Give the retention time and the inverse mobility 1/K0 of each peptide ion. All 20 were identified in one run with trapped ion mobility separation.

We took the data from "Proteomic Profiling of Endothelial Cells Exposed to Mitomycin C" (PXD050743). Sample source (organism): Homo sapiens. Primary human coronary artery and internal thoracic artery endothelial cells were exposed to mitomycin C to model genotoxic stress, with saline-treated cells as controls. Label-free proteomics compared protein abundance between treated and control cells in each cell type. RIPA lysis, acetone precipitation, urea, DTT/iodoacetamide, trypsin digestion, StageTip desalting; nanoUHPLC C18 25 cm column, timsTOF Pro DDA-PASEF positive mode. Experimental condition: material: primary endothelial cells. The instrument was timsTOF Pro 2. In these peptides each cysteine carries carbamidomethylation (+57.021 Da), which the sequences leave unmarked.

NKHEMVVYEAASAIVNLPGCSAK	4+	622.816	45.9	0.933
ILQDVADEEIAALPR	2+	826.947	44.4	1.152
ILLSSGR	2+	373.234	14.8	0.751
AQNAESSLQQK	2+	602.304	7.3	0.907
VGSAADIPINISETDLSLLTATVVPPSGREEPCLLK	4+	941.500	61.7	1.080
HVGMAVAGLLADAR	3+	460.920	38.4	0.807
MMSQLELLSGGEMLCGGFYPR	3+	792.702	59.8	1.054
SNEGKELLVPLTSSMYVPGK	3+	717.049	46.8	0.987
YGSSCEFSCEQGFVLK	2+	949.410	35.4	1.097
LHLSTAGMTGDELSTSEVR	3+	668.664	29.9	0.884
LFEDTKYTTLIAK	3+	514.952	34.5	0.794
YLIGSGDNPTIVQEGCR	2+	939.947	31.4	1.108
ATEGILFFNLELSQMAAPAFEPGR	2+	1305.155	62.8	1.367
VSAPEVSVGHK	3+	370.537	12.5	0.714
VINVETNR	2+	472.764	10.9	0.809
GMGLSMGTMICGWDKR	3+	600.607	46.6	0.861
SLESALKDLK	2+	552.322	28.2	0.910
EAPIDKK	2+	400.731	5.4	0.732
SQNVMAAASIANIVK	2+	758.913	44.4	1.025
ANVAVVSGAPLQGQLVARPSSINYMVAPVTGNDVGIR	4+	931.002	53.6	1.112